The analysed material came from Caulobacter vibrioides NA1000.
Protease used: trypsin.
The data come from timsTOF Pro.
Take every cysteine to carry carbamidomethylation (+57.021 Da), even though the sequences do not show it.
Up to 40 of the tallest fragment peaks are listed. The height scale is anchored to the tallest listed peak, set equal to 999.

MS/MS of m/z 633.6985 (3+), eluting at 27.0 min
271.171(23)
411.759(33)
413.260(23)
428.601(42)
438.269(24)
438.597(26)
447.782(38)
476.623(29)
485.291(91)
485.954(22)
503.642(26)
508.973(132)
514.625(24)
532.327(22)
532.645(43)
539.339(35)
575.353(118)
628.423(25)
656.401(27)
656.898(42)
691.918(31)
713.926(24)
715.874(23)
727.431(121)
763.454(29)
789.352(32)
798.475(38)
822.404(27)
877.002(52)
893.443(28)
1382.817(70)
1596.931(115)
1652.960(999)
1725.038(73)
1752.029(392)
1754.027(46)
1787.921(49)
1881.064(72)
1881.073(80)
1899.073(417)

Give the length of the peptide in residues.
19 residues long.

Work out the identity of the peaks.
1652.960 b17, 1899.073 p, 1752.029 b18, 727.431 b14^2+, 1382.817 b13, 656.898 b12^2+ isotope, 798.475 b16^2+, 539.339 b10^2+, 411.759 b7^2+, 691.918 b13^2+, 893.443 y10, 822.404 y9, 656.401 b12^2+, 438.269 b8-18^2+

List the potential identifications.
- VRVEKPLALAPHAAAAGVE (confidence 0.99)

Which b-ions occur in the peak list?
b7, b10, b12, b13, b14, b16, b17 and b18.

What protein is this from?
7,8-dihydroneopterin aldolase (CCNA_00421, A0A0H3C4M3), residues 110 to 128.

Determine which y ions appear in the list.
y9 and y10.

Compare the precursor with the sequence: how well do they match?
The m/z should be 633.6985 in theory, so the error is -0.1 ppm.